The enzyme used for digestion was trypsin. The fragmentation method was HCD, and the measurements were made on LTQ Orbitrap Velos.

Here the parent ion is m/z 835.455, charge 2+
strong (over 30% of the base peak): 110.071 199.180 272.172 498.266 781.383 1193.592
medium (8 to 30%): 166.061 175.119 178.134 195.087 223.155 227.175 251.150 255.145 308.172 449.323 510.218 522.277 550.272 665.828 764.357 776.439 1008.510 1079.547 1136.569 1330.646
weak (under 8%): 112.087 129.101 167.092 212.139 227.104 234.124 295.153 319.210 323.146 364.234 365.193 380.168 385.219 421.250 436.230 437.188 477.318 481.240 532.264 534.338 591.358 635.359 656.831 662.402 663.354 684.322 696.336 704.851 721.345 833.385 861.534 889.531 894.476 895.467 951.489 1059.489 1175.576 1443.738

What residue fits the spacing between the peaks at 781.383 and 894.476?
gap=113.093; residue=leucine or isoleucine (L/I); residue mass=113.084

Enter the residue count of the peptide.
17 residues long.

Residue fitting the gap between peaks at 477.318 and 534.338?
The gap is 57.020, which matches glycine (G), residue mass 57.021.

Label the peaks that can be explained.
110.071 [H immonium] | 112.087 [R-NH3 immonium] | 167.092 [int. HG-CO] | 175.119 [y1] | 195.087 [int. HG] | 199.180 [a2] | 223.155 [int. LH-CO] | 227.104 [int. EP] | 227.175 [b2] | 251.150 [int. LH] | 255.145 [y2-NH3] | 272.172 [y2] | 308.172 [int. LHG] | 323.146 [int. HGGA] | 364.234 [int. ILH] | 365.193 [int. LHGG] | 449.323 [a4] | 477.318 [b4] | 481.240 [y4-NH3] | 498.266 [y4] | 510.218 [int. PGEPE] | 534.338 [b5] | 591.358 [b6] | 662.402 [b7] | 665.828 [y14++] | 764.357 [y7-NH3] | 776.439 [b9] | 781.383 [y7] | 861.534 [a10] | 889.531 [b10] | 894.476 [y8] | 951.489 [y9] | 1008.510 [y10] | 1079.547 [y11] | 1136.569 [y12] | 1175.576 [y13-H2O] | 1193.592 [y13] | 1330.646 [y14] | 1443.738 [y15]

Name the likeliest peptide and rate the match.
IILHGGAGGIPGEPEPR
Assignment confidence: 0.99

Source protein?
Plant-type L-asparaginase (JK351_04110, A0A8T5BZ86), residues 3 to 19; the same sequence is also encoded elsewhere (other genes: 2).

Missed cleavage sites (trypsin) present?
Count: 0.